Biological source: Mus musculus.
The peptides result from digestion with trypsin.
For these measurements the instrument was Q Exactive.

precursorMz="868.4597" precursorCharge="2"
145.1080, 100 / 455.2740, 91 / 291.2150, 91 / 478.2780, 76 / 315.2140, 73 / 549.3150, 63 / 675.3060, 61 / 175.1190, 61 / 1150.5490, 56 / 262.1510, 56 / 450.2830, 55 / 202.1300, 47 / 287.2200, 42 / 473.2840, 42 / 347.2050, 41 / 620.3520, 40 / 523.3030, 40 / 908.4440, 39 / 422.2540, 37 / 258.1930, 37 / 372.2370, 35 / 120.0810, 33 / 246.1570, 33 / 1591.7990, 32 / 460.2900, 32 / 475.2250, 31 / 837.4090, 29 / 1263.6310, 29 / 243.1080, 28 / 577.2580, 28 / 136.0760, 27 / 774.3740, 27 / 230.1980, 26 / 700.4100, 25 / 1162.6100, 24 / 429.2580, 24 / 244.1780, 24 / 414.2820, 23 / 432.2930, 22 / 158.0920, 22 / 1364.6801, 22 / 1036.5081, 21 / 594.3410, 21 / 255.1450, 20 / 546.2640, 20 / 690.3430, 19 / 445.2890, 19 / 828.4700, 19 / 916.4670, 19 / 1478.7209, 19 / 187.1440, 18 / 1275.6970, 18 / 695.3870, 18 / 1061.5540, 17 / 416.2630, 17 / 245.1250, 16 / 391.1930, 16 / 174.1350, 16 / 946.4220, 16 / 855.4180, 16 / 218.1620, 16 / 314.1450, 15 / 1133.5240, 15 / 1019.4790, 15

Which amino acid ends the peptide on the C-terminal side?
R (arginine).

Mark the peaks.
145.1080 is whole tag, 455.2740 is b3-H2O+, 175.1190 is y1+, 1150.5490 is y10+, 262.1510 is y2+, 473.2840 is b3+, 908.4440 is y8+, 258.1930 is b1+, 372.2370 is b2+, 120.0810 is imm(F), 837.4090 is y7+, 1263.6310 is y11+, 577.2580 is y5+, 230.1980 is a1+, 700.4100 is b5+, 158.0920 is y1-NH3+, 1364.6801 is y12+, 1036.5081 is y9+, 690.3430 is y6+, 445.2890 is a3+, 828.4700 is b6+, 1478.7209 is y13+, 245.1250 is y2-NH3+, 391.1930 is y3+, 314.1450 is NQA internal, 1133.5240 is y10-NH3+, 1019.4790 is y9-NH3+

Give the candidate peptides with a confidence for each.
[iTRAQ4plex]-LNTLNQAFLGEESR - very high, 99%

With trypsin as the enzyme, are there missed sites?
Zero.